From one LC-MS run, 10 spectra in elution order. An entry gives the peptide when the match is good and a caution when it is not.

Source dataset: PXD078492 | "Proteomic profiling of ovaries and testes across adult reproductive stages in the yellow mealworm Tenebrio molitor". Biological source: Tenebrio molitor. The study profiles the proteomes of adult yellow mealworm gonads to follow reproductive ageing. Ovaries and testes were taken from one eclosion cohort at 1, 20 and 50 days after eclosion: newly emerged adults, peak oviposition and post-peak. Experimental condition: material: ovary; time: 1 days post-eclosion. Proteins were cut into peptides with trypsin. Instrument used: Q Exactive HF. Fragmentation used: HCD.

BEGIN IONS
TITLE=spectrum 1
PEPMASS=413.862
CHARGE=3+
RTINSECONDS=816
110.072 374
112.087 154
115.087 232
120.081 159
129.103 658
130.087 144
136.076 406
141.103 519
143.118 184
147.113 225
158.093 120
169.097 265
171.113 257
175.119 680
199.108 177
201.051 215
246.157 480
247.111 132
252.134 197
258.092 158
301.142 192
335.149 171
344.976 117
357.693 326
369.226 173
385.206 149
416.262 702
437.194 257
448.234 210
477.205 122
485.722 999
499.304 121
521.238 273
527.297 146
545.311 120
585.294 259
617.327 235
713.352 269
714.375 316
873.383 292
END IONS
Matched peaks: 110.072 imm H, 112.087 imm R-17, 141.103 PA-28 internal, 158.093 y1-17, 169.097 PA internal, 171.113 a2, 175.119 y1, 199.108 b2, 252.134 b3-18, 258.092 PC[Carbamidomethyl] internal, 335.149 y2, 437.194 y6(2+), 448.234 y3, 477.205 y7-17(2+), 485.722 y7(2+), 521.238 y8(2+), 585.294 y4, 713.352 y5, 873.383 y6
Candidate: TPAPC[Carbamidomethyl]QHIC[Carbamidomethyl]R
Assignment confidence: very strong, 99%
Other contenders: none close
Modifications: carbamidomethylation on C5 and carbamidomethylation on C9 | Elemental formula: C50H82N18O15S2 | Neutral mass: 1238.564 Da | Residues whose order the peaks leave open: T1-P2

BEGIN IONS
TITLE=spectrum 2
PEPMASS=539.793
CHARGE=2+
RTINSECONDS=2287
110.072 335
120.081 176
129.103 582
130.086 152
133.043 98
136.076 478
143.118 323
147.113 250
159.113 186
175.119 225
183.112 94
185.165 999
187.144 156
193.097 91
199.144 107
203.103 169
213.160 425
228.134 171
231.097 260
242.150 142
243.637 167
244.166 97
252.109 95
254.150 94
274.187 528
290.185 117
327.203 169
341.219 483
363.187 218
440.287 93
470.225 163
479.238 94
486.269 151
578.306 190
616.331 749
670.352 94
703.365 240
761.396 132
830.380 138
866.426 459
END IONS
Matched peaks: 129.103 y1-18, 130.086 y1-17, 136.076 imm Y, 147.113 y1, 185.165 a2, 213.160 b2, 254.150 PGV internal, 363.187 y3, 470.225 PGVTD internal, 616.331 y6, 703.365 y7, 866.426 y8
Candidate: IVYSPGVTDK
Assignment confidence: very strong, 99%
Other contenders: none close
Modifications: none | Elemental formula: C49H79N11O16 | Neutral mass: 1077.571 Da | Residues whose order the peaks leave open: I1-V2, P5-V7, T8-D9

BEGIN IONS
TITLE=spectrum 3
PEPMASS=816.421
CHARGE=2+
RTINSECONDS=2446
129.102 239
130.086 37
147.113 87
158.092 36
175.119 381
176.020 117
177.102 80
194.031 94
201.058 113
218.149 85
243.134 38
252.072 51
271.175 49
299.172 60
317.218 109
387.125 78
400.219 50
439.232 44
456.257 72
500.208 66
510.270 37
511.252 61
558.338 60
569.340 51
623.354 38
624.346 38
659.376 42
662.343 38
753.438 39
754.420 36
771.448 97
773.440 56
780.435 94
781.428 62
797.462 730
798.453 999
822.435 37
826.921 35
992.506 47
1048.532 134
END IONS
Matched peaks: 129.102 y1-18, 130.086 y1-17, 147.113 y1, 218.149 y2, 659.376 y7, 822.435 y8, 1048.532 y10
Candidate: VKNQNPEYGVGDIAK
Assignment confidence: strong, 85%
Other contenders: none close
Modifications: none | Elemental formula: C71H114N20O24 | Neutral mass: 1630.827 Da | Residues whose order the peaks leave open: V1-N5, P6-E7, G9-I13

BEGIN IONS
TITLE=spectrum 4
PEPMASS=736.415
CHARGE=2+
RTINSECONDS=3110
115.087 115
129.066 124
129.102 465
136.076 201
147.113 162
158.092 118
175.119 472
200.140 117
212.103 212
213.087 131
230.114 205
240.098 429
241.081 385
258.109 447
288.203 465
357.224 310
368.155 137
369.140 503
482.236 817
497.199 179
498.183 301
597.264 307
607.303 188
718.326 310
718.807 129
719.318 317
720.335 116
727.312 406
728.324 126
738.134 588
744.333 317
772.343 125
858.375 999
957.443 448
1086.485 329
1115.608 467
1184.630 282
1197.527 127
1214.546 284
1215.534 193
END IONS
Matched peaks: 158.092 y1-17, 175.119 y1, 288.203 y2, 357.224 b3, 1115.608 y11, 1184.630 b12
Candidate: SLRPVTAGSVSELR
Assignment confidence: weak, 60%
Other contenders: none close
Neutral mass: 1470.815 Da
Probably co-isolated: QEQEVNFDGSYR, 2+, precursor 736.33. Ions: 258.109 b2, 482.236 y4, 597.264 y5, 728.324 b6, 744.333 y6, 858.375 y7, 957.443 y8, 1086.485 y9, 1214.546 y10

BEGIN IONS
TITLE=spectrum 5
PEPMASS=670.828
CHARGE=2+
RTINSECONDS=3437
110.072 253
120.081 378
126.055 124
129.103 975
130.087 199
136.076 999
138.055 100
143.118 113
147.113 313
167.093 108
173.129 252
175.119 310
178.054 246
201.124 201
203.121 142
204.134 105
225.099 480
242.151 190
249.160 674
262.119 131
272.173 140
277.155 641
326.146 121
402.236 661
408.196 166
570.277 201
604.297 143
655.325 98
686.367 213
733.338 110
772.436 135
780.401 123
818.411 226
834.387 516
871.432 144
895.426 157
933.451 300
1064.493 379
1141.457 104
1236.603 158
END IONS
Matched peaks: 129.103 y1-18, 130.087 y1-17, 136.076 imm Y, 147.113 y1, 173.129 VT-28 internal, 201.124 VT internal, 204.134 y2, 249.160 a2, 277.155 b2, 402.236 y4, 408.196 b3, 604.297 y6, 733.338 y7, 834.387 y8, 933.451 y9, 1064.493 y10
Candidate: IYMVTESDPTGK
Assignment confidence: strong, 90%
Other contenders: none close
Modifications: none | Elemental formula: C58H93N13O21S | Neutral mass: 1339.641 Da | Residues whose order the peaks leave open: I1-Y2, S7-D8, P9-T10

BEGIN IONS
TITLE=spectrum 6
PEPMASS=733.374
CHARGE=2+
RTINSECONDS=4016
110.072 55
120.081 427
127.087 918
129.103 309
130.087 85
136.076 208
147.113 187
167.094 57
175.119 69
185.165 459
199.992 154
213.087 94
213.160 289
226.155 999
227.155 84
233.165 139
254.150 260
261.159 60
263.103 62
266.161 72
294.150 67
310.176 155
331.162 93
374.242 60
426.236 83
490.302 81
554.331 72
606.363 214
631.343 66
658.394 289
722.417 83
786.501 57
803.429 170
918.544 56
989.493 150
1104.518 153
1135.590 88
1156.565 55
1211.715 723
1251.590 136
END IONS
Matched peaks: 129.103 y1-18, 130.087 y1-17, 136.076 imm Y, 147.113 y1, 310.176 y2, 331.162 b3, 1135.590 y9, 1156.565 b10
Candidate: KSDPC[Carbamidomethyl]NLILDYK
Assignment confidence: strong, 90%
Other contenders: none close
Modifications: carbamidomethylation on C5 | Elemental formula: C64H104N16O21S | Neutral mass: 1464.733 Da | Residues whose order the peaks leave open: K1-D3, P4-D10

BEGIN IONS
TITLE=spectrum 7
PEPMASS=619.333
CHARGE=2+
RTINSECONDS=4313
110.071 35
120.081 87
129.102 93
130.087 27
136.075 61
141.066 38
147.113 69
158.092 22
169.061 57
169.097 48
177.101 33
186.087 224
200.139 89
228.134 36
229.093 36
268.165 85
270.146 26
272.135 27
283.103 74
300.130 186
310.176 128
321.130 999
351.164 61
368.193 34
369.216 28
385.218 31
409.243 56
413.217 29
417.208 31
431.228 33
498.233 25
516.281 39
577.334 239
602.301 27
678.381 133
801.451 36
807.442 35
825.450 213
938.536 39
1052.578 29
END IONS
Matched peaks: 120.081 imm F, 129.102 y1-18, 130.087 y1-17, 136.075 imm Y, 147.113 y1, 158.092 a2, 169.061 b2-17, 169.097 PA internal, 186.087 b2, 200.139 NL-28 internal, 228.134 NL internal, 229.093 NN internal, 268.165 PAV internal, 270.146 TPA internal, 272.135 a3, 283.103 b3-17, 300.130 b3, 310.176 y2, 385.218 a4, 409.243 y3, 413.217 b4, 431.228 PAVY internal, 577.334 y5, 678.381 y6, 807.442 y7-18, 825.450 y7, 938.536 y8, 1052.578 y9
Candidate: ANNLFTPAVYK
Assignment confidence: very strong, 99%
Other contenders: none close
Modifications: none | Elemental formula: C58H88N14O16 | Neutral mass: 1236.651 Da | Residues whose order the peaks leave open: A1-N2, P7-A8

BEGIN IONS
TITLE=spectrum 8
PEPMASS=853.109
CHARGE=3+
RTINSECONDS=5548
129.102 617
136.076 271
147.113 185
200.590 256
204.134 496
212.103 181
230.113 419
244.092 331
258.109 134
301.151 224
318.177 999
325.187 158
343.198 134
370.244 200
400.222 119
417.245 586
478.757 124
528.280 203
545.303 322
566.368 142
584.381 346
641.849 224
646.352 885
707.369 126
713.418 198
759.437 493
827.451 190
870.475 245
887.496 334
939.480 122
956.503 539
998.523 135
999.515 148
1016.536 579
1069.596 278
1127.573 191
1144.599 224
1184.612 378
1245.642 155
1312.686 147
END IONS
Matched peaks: 129.102 y1-18, 147.113 y1, 204.134 y2, 212.103 QT-18 internal, 230.113 QT internal, 244.092 EN internal, 258.109 QE internal, 301.151 y3-17, 318.177 y3, 325.187 IQT-18 internal, 343.198 IQT internal, 370.244 b3, 400.222 y4-17, 417.245 y4, 478.757 b8(2+), 528.280 y5-17, 545.303 y5, 566.368 b5-18, 584.381 b5, 646.352 y6, 707.369 b12(2+), 713.418 b6, 759.437 y7, 827.451 b7, 870.475 y8-17, 887.496 y8, 939.480 b8-17, 956.503 b8, 998.523 y9-18, 999.515 y9-17, 1016.536 y9, 1069.596 b9, 1127.573 y10-17, 1144.599 y10, 1184.612 b10, 1245.642 y11, 1312.686 b11
Candidate: KIQTIENELDQTQEQLTQVNGK
Assignment confidence: very strong, 99%
Other contenders: none close
Modifications: none | Elemental formula: C107H181N31O41 | Neutral mass: 2556.305 Da | Residues whose order the peaks leave open: K1-Q3, T4-I5

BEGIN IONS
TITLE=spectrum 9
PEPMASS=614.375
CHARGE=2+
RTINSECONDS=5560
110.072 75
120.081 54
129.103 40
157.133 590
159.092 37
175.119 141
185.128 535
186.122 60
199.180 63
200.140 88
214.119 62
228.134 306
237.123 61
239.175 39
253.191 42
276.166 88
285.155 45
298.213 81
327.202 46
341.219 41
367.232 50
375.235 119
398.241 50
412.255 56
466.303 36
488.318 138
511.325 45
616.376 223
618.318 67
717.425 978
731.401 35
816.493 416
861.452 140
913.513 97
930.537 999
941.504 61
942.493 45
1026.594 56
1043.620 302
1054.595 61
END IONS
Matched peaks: 157.133 a2, 175.119 y1, 185.128 b2, 186.122 NV-28 internal, 200.140 IN-28 internal, 214.119 NV internal, 228.134 IN internal, 276.166 y2, 298.213 b3, 327.202 INV internal, 341.219 LIN internal, 375.235 y3, 412.255 b4, 488.318 y4, 511.325 b5, 616.376 y5, 717.425 y6, 816.493 y7, 913.513 y8-17, 930.537 y8, 1026.594 y9-17, 1043.620 y9
Candidate: ALINVTQIVTR
Assignment confidence: very strong, 99%
Other contenders: none close
Modifications: none | Elemental formula: C54H98N16O16 | Neutral mass: 1226.735 Da | Residues whose order the peaks leave open: A1-L2

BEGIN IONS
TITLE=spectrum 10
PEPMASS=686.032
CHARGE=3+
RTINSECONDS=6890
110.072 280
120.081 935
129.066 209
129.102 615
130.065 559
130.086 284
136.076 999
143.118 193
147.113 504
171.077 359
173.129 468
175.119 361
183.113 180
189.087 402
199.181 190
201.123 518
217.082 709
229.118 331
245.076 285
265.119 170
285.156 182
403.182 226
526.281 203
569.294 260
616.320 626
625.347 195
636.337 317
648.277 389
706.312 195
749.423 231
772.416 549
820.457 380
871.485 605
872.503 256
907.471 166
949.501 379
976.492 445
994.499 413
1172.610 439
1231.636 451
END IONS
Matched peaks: 120.081 imm F, 129.102 y1-18, 130.086 y1-17, 136.076 imm Y, 147.113 y1, 265.119 b2, 636.337 y5, 749.423 y6, 820.457 y7, 907.471 b7, 949.501 y8, 976.492 b8-18, 994.499 b8
Candidate: YTLREPFSIEALDQFVK
Assignment confidence: very strong, 99%
Other contenders: none close
Modifications: none | Elemental formula: C96H146N22O28 | Neutral mass: 2055.074 Da | Residues whose order the peaks leave open: Y1-T2, L3-F7, D13-V16